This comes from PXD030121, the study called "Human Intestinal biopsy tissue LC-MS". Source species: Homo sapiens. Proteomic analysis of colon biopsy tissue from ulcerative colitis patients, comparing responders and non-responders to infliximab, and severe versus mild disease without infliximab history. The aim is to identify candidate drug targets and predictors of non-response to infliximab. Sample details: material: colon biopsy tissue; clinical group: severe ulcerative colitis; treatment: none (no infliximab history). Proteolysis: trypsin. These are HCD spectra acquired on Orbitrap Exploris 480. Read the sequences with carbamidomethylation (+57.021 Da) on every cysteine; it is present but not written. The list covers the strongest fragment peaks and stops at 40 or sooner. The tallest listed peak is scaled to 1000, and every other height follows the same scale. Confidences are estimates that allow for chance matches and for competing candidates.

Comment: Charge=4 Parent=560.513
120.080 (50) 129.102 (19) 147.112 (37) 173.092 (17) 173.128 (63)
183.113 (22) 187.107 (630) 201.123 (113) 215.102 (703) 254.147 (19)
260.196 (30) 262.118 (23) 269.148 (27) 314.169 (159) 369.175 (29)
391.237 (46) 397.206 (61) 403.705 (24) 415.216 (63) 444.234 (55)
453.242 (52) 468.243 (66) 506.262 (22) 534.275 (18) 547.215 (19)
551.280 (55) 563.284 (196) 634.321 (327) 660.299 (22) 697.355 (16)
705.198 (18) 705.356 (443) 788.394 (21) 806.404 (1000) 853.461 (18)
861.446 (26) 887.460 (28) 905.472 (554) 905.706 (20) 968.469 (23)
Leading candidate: SVNEVMEWMNNVM[+15.9949]NAQAKK [highly likely]
Intensity explained: 46% | Backbone bonds with an ion: 5 of 18 | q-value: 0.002 | Organism: Homo sapiens | Observed mass: 2238.023 Da
Annotation: y1-H2O at 129.102, y1 at 147.112, b2 at 187.107, y7++ at 403.705, y8++ at 453.242, b6 at 660.299, y7 at 806.404, y8 at 905.472
Probable second peptide in the scan: DVVTAAGDMLK/2 at m/z 560.29, with b2 at 215.102, y2 at 260.196, b3 at 314.169, b4 at 415.216, y4 at 506.262, y5 at 563.284, y6 at 634.321, y7 at 705.356